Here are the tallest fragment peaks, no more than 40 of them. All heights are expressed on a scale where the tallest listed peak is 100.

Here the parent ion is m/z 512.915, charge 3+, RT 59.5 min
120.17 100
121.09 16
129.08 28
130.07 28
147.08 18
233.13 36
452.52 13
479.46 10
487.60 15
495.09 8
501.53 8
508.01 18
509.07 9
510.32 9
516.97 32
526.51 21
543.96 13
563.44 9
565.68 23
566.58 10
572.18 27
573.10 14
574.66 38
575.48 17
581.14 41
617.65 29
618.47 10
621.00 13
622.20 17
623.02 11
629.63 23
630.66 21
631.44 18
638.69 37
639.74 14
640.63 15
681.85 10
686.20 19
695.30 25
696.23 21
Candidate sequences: {"EKEKDYYSSLM(ox)K": "medium, 80%"}
Precursor neutral mass: 1535.723 Da
Peak annotations: [(581.14, "y5"), (130.07, "y1-17 or b2(2+)"), (129.08, "y1-18"), (565.68, "b9(2+)"), (147.08, "y1"), (622.20, "b10(2+)"), (640.63, "y10(2+)")]

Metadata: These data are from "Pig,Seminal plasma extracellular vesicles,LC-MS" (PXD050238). The sample comes from Sus scrofa domesticus. Sample details: strain: Yorkshire; material: seminal plasma extracellular vesicles; extract: ultracentrifugation-isolated vesicles, urea lysis, FASP trypsin digest. Peptides were produced with trypsin as the protease. Fragmentation was carried out by HCD, with Orbitrap Fusion as the instrument. Low-resolution MS/MS; allow 0.5 m/z on fragment masses.